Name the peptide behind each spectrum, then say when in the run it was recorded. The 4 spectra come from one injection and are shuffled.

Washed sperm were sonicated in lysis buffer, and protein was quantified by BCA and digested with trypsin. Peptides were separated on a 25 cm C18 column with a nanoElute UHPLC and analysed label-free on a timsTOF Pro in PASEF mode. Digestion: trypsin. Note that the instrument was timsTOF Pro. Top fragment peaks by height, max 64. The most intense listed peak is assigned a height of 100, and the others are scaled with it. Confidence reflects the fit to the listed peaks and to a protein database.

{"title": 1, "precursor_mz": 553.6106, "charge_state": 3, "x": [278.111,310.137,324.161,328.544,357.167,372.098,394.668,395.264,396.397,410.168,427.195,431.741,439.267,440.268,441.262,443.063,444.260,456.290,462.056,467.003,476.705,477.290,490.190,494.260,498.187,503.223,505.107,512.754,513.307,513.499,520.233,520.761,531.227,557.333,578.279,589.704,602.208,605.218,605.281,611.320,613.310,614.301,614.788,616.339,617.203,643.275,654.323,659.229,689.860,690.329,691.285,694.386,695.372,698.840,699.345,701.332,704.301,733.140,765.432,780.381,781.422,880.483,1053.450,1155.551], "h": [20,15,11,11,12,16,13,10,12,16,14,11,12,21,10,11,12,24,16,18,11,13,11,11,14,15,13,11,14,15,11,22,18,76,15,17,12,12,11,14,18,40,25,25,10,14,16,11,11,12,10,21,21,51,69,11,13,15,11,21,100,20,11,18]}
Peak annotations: 781.422 [y7], 557.333 [y5], 699.345 [y13^2+ 13C], 698.840 [y13^2+], 456.290 [y4], 520.761 [y9^2+], 780.381 [y14^2+], 694.386 [y6], 880.483 [y8], 1155.551 [y10], 578.279 [y10^2+], 690.329 [y13-17^2+], 439.267 [y4-17], 689.860 [y13-18^2+], 431.741 [y8-18^2+], 324.161 [VSH internal], 605.281 [y11-17^2+]
Rank 1: VYGIADC(+57.02)VSHTPALR
Certainty: 99%
Competing matches: none
Eluted at 52.8 min

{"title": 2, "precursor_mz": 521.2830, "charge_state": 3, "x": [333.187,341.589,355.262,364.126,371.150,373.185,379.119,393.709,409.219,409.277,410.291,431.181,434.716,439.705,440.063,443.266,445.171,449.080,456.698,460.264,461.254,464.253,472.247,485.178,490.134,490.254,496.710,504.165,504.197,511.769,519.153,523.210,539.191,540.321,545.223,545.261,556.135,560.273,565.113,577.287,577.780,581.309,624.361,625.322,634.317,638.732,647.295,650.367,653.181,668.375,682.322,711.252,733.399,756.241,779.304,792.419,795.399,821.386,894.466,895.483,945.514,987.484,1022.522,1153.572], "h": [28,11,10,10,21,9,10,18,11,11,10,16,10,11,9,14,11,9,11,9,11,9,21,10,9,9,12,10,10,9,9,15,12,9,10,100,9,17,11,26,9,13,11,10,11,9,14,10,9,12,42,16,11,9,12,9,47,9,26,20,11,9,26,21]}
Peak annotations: 545.261 [y5], 795.399 [y7], 682.322 [y6], 333.187 [y3], 894.466 [y8], 577.287 [y10^2+], 1022.522 [y9], 371.150 [PDGT internal], 1153.572 [y10], 431.181 [y4-17], 443.266 [VVIM internal], 668.375 [b6], 409.277 [b4], 625.322 [y11-17^2+], 650.367 [b6-18], 540.321 [b5], 373.185 [IMQ internal], 511.769 [y9^2+]
Rank 1: PVVIMQVIHPDGTR
Certainty: 99%
Competing matches: none
Eluted at 55.7 min

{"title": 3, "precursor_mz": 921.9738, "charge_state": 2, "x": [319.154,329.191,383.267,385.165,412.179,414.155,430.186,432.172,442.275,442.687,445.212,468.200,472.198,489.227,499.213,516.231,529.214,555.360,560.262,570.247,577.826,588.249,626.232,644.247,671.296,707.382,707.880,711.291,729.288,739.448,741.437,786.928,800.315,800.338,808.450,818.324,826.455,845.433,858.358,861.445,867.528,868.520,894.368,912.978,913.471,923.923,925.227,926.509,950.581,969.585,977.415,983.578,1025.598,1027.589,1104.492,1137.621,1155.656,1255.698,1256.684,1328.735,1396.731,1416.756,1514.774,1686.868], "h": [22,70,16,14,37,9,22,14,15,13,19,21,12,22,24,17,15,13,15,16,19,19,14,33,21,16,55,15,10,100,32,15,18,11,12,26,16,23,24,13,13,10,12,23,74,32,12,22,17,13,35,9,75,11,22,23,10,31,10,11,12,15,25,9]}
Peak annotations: 739.448 [y7], 1025.598 [y10], 913.471 [precursor-17^2+], 329.191 [y3], 412.179 [b5-18], 1255.698 [y12], 1514.774 [b16], 499.213 [b6-18], 912.978 [precursor-18^2+], 1137.621 [y11-17], 1104.492 [b12], 430.186 [b5], 671.296 [b8-18], 588.249 [b7], 577.826 [y11^2+], 950.581 [y9-18], 570.247 [b7-18], 707.382 [y14^2+], 442.275 [y4], 560.262 [a7], 555.360 [y5], 867.528 [y8], 1396.731 [y14-17], 800.338 [b9-18], 1686.868 [y17]
Rank 1: GVDSASATEGTKPSLLPGR
Certainty: 99%
Competing matches: none
Eluted at 31.8 min

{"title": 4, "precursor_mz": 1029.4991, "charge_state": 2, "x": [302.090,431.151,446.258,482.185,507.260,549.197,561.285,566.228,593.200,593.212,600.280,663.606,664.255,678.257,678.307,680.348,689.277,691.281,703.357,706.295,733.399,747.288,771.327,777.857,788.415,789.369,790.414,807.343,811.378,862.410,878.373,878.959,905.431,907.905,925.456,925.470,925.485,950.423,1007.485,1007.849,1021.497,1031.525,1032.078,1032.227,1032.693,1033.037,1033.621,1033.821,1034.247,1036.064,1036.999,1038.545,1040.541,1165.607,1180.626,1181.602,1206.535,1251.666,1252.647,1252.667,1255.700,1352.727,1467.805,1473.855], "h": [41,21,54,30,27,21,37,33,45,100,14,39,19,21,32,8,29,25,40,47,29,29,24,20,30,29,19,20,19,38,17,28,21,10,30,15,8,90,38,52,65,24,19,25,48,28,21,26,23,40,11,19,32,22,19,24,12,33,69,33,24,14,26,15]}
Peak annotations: 593.212 [b5], 446.258 [y4], 706.295 [b6], 302.090 [b3], 862.410 [b16-18^2+], 561.285 [y5], 1251.666 [y12], 1252.667 [y12 13C], 678.307 [a6], 788.415 [y7], 689.277 [b6-17], 733.399 [y14^2+], 878.959 [y16^2+], 807.343 [b7], 1038.545 [y9], 1180.626 [y11], 878.373 [b8], 925.470 [y8], 1352.727 [y13]
Rank 1: AN(+0.98)DQYLTAAAIHNLDEAVK
Certainty: 95%
Competing matches: none
Eluted at 51.8 min